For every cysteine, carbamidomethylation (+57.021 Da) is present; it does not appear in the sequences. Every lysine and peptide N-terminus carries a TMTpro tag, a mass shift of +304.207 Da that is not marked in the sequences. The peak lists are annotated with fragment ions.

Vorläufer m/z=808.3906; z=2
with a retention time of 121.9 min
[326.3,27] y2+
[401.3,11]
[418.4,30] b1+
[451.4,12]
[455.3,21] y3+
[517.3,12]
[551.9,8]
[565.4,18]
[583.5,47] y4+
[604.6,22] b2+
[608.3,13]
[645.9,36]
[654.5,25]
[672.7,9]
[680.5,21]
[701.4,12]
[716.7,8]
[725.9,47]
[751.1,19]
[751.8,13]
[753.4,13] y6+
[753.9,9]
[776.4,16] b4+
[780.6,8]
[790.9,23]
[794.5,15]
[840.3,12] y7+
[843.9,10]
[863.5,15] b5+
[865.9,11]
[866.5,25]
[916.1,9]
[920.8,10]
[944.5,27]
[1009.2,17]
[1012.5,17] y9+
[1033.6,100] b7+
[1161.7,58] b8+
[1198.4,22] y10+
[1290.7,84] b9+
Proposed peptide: LWGDSGIQECF
Reliability: secure
Modified residues: only the fixed ones; Precursor error: -0.4 ppm; Share of listed intensity explained: 53%; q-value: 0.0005; Protein: Guanine nucleotide-binding protein G(o) subunit alpha (Gnao1, P18872); Location: 131-141; Neutral mass: 1614.767 Da

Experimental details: The sample material stems from Mus musculus. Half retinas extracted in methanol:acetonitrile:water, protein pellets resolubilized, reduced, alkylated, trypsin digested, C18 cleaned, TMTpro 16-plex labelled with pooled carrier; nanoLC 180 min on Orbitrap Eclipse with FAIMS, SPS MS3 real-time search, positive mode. Recorded for this sample: material: retina; mixed conditions: nine mouse strains at 4, 12 and 18 months, both sexes, plus pooled carrier channel. The enzyme used for digestion was trypsin. The peptide ions were fragmented by CID; the mass spectrometer was Orbitrap Eclipse. Fragment tolerance: 0.5 m/z.